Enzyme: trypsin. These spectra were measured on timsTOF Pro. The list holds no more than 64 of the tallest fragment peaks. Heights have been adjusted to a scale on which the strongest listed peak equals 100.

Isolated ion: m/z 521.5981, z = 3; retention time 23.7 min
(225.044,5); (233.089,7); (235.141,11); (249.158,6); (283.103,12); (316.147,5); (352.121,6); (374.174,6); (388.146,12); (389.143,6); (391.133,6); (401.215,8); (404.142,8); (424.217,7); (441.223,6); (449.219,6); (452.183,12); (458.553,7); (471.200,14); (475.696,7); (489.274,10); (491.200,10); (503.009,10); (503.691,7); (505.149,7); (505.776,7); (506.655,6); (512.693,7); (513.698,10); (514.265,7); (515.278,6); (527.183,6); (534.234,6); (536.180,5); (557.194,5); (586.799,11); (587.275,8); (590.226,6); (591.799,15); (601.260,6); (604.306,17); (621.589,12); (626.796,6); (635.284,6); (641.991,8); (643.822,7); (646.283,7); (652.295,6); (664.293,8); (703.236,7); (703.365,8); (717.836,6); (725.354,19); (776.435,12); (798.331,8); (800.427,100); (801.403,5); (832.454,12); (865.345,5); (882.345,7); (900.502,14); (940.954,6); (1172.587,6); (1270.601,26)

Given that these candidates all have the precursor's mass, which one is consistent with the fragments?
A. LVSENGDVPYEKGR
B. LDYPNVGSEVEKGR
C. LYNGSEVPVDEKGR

C; LYNGSEVPVDEKGR. For the b and y ions, the match counts are 2 for A, 2 for B and 9 for C.

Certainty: firm, 99%
Fragment assignments: 489.274 = y4, 604.306 = y5, 703.365 = y6, 800.427 = y7, 1172.587 = y11, 586.799 = y11^2, 643.822 = y12^2, 725.354 = y13^2, 664.293 = b6, 587.275 = y5-17, 374.174 = b3-17, 646.283 = b6-18, 249.158 = a2, 388.146 = internal-NGSE